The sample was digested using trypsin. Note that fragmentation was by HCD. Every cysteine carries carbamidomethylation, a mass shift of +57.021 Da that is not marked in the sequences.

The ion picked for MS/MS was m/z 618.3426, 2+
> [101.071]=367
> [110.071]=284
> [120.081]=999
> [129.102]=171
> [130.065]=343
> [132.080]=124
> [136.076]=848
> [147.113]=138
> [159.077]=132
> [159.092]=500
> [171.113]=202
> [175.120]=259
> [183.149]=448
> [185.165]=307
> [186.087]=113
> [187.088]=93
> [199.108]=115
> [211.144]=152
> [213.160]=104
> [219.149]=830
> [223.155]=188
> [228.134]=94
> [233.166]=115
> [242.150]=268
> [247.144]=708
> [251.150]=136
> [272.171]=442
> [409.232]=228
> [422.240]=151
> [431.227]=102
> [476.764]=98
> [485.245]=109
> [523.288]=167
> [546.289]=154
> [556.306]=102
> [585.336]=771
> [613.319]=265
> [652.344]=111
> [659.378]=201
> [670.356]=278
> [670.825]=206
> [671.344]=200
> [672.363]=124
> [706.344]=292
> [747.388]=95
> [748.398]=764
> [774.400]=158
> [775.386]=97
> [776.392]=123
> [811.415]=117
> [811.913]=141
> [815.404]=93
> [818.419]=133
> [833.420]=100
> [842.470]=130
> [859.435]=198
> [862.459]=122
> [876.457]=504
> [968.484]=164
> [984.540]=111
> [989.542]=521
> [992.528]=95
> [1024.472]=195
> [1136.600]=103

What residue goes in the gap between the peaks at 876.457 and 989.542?
The two peaks differ by 113.085; this matches leucine or isoleucine (L/I), residue mass 113.084.

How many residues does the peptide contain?
Length: 10 residues.

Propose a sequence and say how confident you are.
VFLQYPEALR (prob. 0.99)

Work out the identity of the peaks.
101.07	immonium Q
120.08	immonium F
136.08	immonium Y
175.12	y1
219.15	a2
242.15	int. LQ
247.14	b2
585.34	y5
748.40	b6
859.44	b7-H2O
876.46	y7
989.54	y8
1136.60	y9

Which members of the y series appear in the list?
y1, y5, y7, y8 and y9.